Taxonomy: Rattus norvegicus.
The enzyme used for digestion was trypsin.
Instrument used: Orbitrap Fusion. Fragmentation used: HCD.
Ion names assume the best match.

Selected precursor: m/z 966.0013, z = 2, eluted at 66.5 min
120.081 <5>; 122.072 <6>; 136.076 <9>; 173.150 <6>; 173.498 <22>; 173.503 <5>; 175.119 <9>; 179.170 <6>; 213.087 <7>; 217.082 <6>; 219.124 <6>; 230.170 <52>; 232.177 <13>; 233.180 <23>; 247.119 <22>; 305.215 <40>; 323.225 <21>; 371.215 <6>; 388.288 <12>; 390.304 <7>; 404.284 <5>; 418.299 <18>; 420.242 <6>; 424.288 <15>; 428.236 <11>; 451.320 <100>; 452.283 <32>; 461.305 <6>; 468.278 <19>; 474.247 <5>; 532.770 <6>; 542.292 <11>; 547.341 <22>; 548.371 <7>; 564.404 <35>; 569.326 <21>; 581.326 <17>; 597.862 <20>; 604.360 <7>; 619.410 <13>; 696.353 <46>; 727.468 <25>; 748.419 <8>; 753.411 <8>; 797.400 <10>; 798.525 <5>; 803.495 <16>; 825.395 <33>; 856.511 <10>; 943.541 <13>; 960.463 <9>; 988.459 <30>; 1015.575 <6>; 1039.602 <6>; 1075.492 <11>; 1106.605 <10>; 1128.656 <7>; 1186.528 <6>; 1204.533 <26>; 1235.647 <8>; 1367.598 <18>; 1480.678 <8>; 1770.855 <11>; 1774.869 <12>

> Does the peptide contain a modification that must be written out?
Yes, record a TMTpro tag on the N-terminus and a TMTpro tag on K10.

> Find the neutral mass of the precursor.
From (m/z − 1.00728) × 2 we get 1929.988 Da.

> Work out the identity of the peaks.
451.320 [y1 +K(+304.21)]; 564.404 [y2 +L]; 727.468 [y3 +Y]; 856.511 [y4 +E]; 943.541 [y5 +S]; 1106.605 [y6 +Y]; 1235.647 [y7 +E]; 452.283 [b1 +(+304.21)-F]; 581.326 [b2 +E]; 696.353 [b3 +D]; 825.395 [b4 +E]; 988.459 [b5 +Y]; 1075.492 [b6 +S]; 1204.533 [b7 +E]; 1367.598 [b8 +Y]; 1480.678 [b9 +L]; 1186.528 [b7-H2O]; 424.288 [a1]; 797.400 [a4]; 960.463 [a5]; 217.082 [int SE]; 120.081 [imm(F)]; 136.076 [imm(Y)]; 305.215 [whole tag]

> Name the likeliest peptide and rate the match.
1. (+304.21)-FEDEYSEYLK(+304.21), 99%

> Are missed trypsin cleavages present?
Zero.

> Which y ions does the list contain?
y1, y2, y3, y4, y5, y6 and y7.